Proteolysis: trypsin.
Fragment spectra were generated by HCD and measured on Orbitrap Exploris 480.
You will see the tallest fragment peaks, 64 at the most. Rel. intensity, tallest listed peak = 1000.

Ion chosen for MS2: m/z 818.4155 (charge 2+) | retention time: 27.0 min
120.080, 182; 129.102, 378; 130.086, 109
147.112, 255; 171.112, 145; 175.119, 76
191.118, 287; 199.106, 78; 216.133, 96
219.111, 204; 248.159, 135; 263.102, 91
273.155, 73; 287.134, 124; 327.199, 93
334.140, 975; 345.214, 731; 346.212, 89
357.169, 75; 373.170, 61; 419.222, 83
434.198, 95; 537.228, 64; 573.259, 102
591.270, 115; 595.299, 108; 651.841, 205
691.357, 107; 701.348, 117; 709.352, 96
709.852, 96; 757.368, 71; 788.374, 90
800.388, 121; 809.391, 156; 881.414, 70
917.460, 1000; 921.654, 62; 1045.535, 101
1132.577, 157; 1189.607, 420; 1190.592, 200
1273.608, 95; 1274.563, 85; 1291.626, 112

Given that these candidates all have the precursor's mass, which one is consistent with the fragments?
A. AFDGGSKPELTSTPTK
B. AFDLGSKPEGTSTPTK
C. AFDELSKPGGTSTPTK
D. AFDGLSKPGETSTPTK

B = AFDLGSKPEGTSTPTK. The number of matched b and y ions is 9 for A, 16 for B, 10 for C and 13 for D.

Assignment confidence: very strong, 99%
Fragment matches: 120.080 [F immonium] | 129.102 [y1-H2O] | 130.086 [y1-NH3] | 147.112 [y1] | 171.112 [internal-LG] | 191.118 [a2] | 199.106 [internal-TP] | 216.133 [internal-SK] | 219.111 [b2] | 248.159 [y2] | 263.102 [internal-FD] | 273.155 [internal-GSK] | 327.199 [y3-H2O] | 334.140 [b3] | 345.214 [y3] | 373.170 [internal-DLGS] | 573.259 [b6-H2O] | 591.270 [b6] | 595.299 [y12(2+)] | 651.841 [y13(2+)] | 691.357 [y7] | 701.348 [b7-H2O] | 709.352 [y14(2+)] | 709.852 [y14(2+) M+1] | 809.391 [prec-H2O(2+)] | 917.460 [y9] | 1045.535 [y10] | 1132.577 [y11] | 1189.607 [y12] | 1190.592 [b12] | 1273.608 [b13-H2O] | 1274.563 [b13-NH3] | 1291.626 [b13]